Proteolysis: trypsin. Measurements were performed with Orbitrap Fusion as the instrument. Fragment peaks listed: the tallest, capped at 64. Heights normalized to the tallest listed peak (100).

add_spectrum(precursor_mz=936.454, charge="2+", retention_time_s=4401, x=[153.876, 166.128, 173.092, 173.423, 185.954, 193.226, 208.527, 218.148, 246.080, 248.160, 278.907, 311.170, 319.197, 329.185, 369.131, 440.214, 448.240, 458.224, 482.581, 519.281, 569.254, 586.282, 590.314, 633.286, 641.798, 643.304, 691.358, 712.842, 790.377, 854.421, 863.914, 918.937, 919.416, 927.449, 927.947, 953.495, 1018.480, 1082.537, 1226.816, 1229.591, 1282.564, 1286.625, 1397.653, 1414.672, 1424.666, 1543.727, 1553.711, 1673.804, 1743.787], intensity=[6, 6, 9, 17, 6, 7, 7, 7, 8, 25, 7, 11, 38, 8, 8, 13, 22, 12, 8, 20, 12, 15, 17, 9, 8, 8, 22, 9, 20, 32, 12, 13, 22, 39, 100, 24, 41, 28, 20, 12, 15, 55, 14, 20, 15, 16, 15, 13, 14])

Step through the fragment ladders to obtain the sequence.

At charge 2+, a precursor m/z of 936.454 gives a neutral mass of 1870.893 Da.

Stepping through the y ions from the C-terminus, beginning from water plus a proton (19.018):
y2 248.160: +229.142 = a gap that could be K + T
y3 319.197: +71.037 = A
y4 448.240: +129.043 = E
y5 519.281: +71.041 = A
y6 590.314: +71.033 = A
y7 691.358: +101.044 = T
y8 854.421: +163.063 = Y
y9 953.495: +99.074 = V
y10 1082.537: +129.042 = E
y11 1229.591: +147.054 = F
y12 1286.625: +57.034 = G
y13 1414.672: +128.047 = Q
y14 1543.727: +129.055 = E
y16 1743.787: +200.060 = a gap that could be A + E, or C + P
Remainder from the last y ion to MH+: 128.11 = K

b ladder as read from the N-terminus, with a proton (1.007) as the base:
b? 329.185: +328.178 = a stretch that the mass alone does not identify
b? 458.224: +129.039 = E
b? 586.282: +128.058 = Q
b? 643.304: +57.022 = G
b? 790.377: +147.073 = F
b? 919.416: +129.039 = E
b? 1018.480: +99.064 = V
b? 1424.666: +406.186 = a stretch that the mass alone does not identify
b? 1553.711: +129.045 = E
End of the b ladder to MH+ - H2O: 300.18 = a stretch that the mass alone does not identify

Combined: K[200.060]EQGFEVYTAAEA[229.142]. These steps give only the mass of each gap.

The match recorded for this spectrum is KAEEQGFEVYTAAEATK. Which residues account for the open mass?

200.060 Da is AE, whose residues add up to 200.080.
229.142 Da is TK, whose residues add up to 229.143.
Total: 1870.895 Da calculated, 1870.893 Da from the precursor.

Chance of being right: 0.99
Labelled peaks: 248.160 = y2, 319.197 = y3, 448.240 = y4, 519.281 = y5, 590.314 = y6, 691.358 = y7, 854.421 = y8, 953.495 = y9, 1082.537 = y10, 1229.591 = y11, 1286.625 = y12, 1414.672 = y13, 1543.727 = y14, 1743.787 = y16, 329.185 = b3, 458.224 = b4, 586.282 = b5, 643.304 = b6, 790.377 = b7, 919.416 = b8, 1018.480 = b9, 641.798 = b11^2+, 1424.666 = b13, 712.842 = b13^2+, 1553.711 = b14, 1397.653 = y13-17, 311.170 = b3-18, 440.214 = b4-18, 569.254 = b5-17, 633.286 = b11-17^2+, 927.449 = precursor-18^2+, 927.947 = precursor-17^2+, 173.092 = int TA